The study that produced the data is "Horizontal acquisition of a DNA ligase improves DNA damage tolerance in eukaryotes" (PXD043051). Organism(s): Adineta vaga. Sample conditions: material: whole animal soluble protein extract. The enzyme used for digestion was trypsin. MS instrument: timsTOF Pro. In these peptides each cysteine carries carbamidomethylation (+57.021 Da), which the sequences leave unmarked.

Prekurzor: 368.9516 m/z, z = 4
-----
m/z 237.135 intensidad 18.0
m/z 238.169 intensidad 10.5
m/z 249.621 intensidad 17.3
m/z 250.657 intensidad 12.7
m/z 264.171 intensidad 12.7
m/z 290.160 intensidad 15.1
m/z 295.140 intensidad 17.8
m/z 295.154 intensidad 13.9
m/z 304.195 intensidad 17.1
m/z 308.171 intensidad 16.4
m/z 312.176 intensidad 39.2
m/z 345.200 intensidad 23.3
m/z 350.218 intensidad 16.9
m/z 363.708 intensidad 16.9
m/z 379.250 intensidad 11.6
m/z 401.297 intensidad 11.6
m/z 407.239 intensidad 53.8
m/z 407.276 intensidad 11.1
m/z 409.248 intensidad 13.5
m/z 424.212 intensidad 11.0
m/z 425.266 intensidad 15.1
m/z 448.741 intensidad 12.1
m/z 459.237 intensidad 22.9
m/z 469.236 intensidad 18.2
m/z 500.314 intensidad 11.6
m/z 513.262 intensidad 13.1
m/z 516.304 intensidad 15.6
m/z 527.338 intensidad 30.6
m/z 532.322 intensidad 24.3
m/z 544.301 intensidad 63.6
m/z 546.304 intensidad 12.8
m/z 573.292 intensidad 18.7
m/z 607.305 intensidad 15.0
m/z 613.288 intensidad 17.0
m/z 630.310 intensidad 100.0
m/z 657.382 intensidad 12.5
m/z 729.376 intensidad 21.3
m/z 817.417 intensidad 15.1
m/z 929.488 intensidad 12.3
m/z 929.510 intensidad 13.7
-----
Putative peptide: HGIVHLSVGNFHR
Assignment confidence: very strong, 99%
Modifications: none
Elemental formula: C66H101N23O16
Mass error: -1.6 ppm
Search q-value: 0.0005
Measured neutral mass: 1471.777 Da
Order not fixed by the main ion series: H1-I3, N10-F11, H12-R13
Peak labels:
237.135: internal-VH
290.160: b3-18
295.154: y2-17
308.171: b3
312.176: y2
350.218: internal-IVH
363.708: b7-18^2
407.239: b4
516.304: a5
544.301: b5
573.292: y4
613.288: y5-17
630.310: y5
657.382: b6
729.376: y6
929.488: y8